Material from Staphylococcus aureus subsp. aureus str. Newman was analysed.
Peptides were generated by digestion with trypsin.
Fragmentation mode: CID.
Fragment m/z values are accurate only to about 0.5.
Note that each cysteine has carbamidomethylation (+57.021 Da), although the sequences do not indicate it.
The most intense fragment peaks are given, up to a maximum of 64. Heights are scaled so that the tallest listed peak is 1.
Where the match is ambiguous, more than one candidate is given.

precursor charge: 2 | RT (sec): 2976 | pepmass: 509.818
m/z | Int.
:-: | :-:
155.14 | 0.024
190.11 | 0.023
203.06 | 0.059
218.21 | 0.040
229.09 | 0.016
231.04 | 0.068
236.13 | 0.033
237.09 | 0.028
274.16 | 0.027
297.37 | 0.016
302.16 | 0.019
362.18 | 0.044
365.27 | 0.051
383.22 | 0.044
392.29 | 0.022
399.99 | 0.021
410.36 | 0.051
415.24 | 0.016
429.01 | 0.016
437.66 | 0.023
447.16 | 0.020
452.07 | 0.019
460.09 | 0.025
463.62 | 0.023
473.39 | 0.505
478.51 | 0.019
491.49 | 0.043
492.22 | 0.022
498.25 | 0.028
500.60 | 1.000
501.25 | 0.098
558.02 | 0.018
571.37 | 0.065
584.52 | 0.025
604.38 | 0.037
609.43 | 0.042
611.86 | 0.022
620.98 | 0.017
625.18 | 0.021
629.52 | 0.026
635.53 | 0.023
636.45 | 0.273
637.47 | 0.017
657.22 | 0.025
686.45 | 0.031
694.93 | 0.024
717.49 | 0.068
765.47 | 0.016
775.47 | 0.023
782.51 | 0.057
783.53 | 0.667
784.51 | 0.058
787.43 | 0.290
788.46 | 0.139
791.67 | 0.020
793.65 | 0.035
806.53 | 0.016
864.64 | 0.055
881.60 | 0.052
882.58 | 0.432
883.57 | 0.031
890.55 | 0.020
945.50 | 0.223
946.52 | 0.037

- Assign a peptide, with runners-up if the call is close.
  * K[+8.0142]VFPELAAK[+8.0142] | 99%

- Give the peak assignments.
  {"y1": 155.14, "b2-H2O": 218.21, "b3-H2O": 365.27, "y4": 410.36, "parent-H2O^2+": 500.60, "b5": 609.43, "y6": 636.45, "y6 M+1": 637.47, "b7-H2O": 775.47, "y7": 783.53, "y7 M+1": 784.51, "b7": 793.65, "y8": 882.58, "y8 M+1": 883.57}

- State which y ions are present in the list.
  y1, y4, y6, y7 and y8.

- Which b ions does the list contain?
  b5 and b7.